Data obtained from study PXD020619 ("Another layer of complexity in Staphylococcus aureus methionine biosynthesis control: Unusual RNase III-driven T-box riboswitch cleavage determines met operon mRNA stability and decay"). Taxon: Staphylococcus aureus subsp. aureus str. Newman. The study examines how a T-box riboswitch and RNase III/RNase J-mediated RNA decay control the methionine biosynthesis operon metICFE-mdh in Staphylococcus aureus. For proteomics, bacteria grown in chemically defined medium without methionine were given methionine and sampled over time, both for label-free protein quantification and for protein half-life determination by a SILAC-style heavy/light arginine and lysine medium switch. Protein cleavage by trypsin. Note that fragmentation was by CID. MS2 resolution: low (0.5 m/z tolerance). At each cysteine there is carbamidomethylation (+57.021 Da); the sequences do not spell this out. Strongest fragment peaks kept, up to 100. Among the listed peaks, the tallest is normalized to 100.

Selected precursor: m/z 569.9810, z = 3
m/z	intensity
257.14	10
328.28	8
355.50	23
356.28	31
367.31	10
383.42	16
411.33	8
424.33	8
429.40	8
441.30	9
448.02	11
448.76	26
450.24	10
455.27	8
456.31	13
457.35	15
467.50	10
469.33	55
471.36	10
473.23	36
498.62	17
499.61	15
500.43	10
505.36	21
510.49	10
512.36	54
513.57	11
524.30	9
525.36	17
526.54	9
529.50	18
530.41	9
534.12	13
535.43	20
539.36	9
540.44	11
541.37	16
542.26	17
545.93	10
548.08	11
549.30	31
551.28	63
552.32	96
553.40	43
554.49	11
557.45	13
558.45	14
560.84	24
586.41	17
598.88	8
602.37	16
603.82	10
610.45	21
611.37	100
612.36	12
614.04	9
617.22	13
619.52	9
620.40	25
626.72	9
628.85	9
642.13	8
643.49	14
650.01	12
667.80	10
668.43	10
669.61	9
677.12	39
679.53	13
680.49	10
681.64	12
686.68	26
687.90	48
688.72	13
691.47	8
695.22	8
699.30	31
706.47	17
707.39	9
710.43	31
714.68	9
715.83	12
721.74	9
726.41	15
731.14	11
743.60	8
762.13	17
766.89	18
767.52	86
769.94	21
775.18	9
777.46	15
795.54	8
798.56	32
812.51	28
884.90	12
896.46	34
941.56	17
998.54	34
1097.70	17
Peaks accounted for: 257.14: b3; 356.28: b4; 383.42: y3; 448.76: y8++; 469.33: b5; 471.36: b9++; 505.36: y9++; 512.36: y4; 549.30: b11++; 552.32: b6-H2O; 553.40: b6-H2O isotope; 598.88: b12++; 611.37: y5; 612.36: y5 isotope; 620.40: y11++; 677.12: y12++; 699.30: b7; 710.43: y6; 726.41: y13++; 762.13: y14++; 767.52: y7; 777.46: b15++; 795.54: b8-NH3; 812.51: b8; 896.46: y8; 941.56: b9; 998.54: b10; 1097.70: b11
Plausible peptides: {"GQAVITEIEGVVEDIK[+8.0142]": "secure, 99%"}
Formula: C68[13C]6H126N16[15N]2O27; Intensity explained: 47%; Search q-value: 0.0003; Precursor neutral mass: 1706.921 Da; Order not fixed by the main ion series: G1-Q2, T6-E7, D14-I15